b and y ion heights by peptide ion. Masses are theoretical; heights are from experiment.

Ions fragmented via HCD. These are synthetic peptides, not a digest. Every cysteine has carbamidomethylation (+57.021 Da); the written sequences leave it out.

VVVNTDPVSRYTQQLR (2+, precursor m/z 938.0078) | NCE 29
<peaks>
• 624.346 / 100% [y10²⁺]
• 1230.648 / 6% [b11]
• 175.119 / 5% [y1]
• 199.144 / 3% [b2]
• 615.828 / 3% [b11²⁺]
• 628.330 / 3% [b6]
• 808.431 / 2% [y6]
• 681.860 / 2% [y11²⁺]
• 1700.897 / 2% [b15]
• 732.384 / 1% [y12²⁺]
• 1067.584 / 1% [b10]
• 888.474 / 1% [y15²⁺]
• 1247.686 / 1% [y10]
• 513.303 / 1% [b5]
</peaks>

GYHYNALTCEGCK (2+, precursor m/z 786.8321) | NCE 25
<peaks>
• 676.790 / 100% [y11²⁺]
• 358.151 / 62% [b3]
• 1215.513 / 48% [y10]
• 1052.450 / 42% [y9]
• 938.407 / 26% [y8]
• 521.214 / 25% [b4]
• 706.294 / 18% [b6]
• 819.378 / 17% [b7]
• 754.286 / 17% [y6]
• 758.321 / 16% [y12²⁺]
• 867.370 / 16% [y7]
• 635.257 / 14% [b5]
• 364.165 / 13% [y3]
• 653.238 / 11% [y5]
• 147.113 / 7% [y1]
</peaks>

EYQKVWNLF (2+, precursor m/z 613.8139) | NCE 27
<peaks>
• 166.086 / 100% [y1]
• 948.457 / 54% [b7]
• 279.170 / 40% [y2]
• 806.456 / 25% [y6]
• 934.515 / 24% [y7]
• 531.274 / 20% [b8²⁺]
• 1061.542 / 19% [b8]
• 648.335 / 18% [b5]
• 834.414 / 16% [b6]
• 474.732 / 11% [b7²⁺]
• 293.113 / 10% [b2]
• 421.172 / 9% [b3]
• 579.293 / 8% [y4]
• 393.213 / 7% [y3]
• 549.293 / 7% [y8²⁺]
</peaks>

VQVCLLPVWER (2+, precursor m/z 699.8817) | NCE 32
<peaks>
• 686.362 / 100% [y5]
• 228.134 / 73% [b2]
• 1171.629 / 71% [y9]
• 1072.561 / 65% [y8]
• 799.446 / 36% [y6]
• 912.530 / 32% [y7]
• 327.203 / 13% [b3]
• 175.119 / 8% [y1]
• 490.241 / 7% [y3]
• 600.317 / 4% [b5]
• 304.162 / 3% [y2]
• 487.233 / 3% [b4]
• 589.309 / 2% [y4]
• 713.401 / 1% [b6]
• 536.784 / 1% [y8²⁺]
• 343.685 / 1% [y5²⁺]
• 400.227 / 1% [y6²⁺]
</peaks>

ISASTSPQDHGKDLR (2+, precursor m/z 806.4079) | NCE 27
<peaks>
• 288.203 / 100% [y2]
• 1065.544 / 65% [y9]
• 1324.613 / 61% [b13]
• 725.405 / 60% [y6]
• 749.866 / 29% [y14²⁺]
• 887.411 / 21% [b9]
• 706.350 / 20% [y13²⁺]
• 533.275 / 18% [y9²⁺]
• 1152.576 / 10% [y10]
• 576.791 / 10% [y10²⁺]
• 588.346 / 9% [y5]
• 670.831 / 9% [y12²⁺]
• 1024.469 / 7% [b10]
</peaks>

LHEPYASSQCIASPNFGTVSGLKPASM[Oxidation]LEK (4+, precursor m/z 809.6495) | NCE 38
<peaks>
• 380.193 / 100% [b3]
• 251.150 / 64% [b2]
• 791.397 / 57% [y7]
• 711.346 / 37% [b6]
• 798.378 / 19% [b7]
• 640.309 / 19% [b5]
• 896.469 / 18% [y17²⁺]
• 1013.469 / 16% [b9]
• 147.113 / 15% [y1]
• 1176.629 / 14% [y11]
• 587.253 / 13% [b10²⁺]
• 919.492 / 12% [y8]
• 885.410 / 11% [b8]
• 1173.499 / 10% [b10]
• 389.239 / 10% [y3]
• 276.155 / 9% [y2]
• 790.921 / 8% [y15²⁺]
• 1089.597 / 8% [y10]
• 399.693 / 8% [b7²⁺]
• 717.387 / 8% [y14²⁺]
• 1433.767 / 8% [y14]
• 939.985 / 7% [y18²⁺]
• 507.238 / 6% [b9²⁺]
• 356.177 / 6% [b6²⁺]
• 623.307 / 6% [y5]
• 1275.698 / 6% [y12]
• 975.504 / 6% [y19²⁺]
• 536.275 / 5% [y4]
• 694.344 / 4% [y6]
• 847.943 / 4% [y16²⁺]
• 597.982 / 4% [y17³⁺]
• 477.246 / 3% [b4]
• 588.818 / 3% [y11²⁺]
• 396.202 / 3% [y7²⁺]
• 1580.835 / 2% [y15]
• 1376.745 / 2% [y13]
</peaks>

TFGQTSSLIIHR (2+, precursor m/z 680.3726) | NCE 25
<peaks>
• 1111.622 / 100% [y10]
• 556.315 / 100% [y10²⁺]
• 926.542 / 86% [y8]
• 825.494 / 54% [y7]
• 425.262 / 42% [y3]
• 249.123 / 32% [b2]
• 312.178 / 26% [y2]
• 738.462 / 24% [y6]
• 1054.600 / 20% [y9]
• 629.849 / 13% [y11²⁺]
• 538.346 / 13% [y4]
• 175.119 / 10% [y1]
• 651.430 / 10% [y5]
• 434.203 / 9% [b4]
• 306.145 / 8% [b3]
</peaks>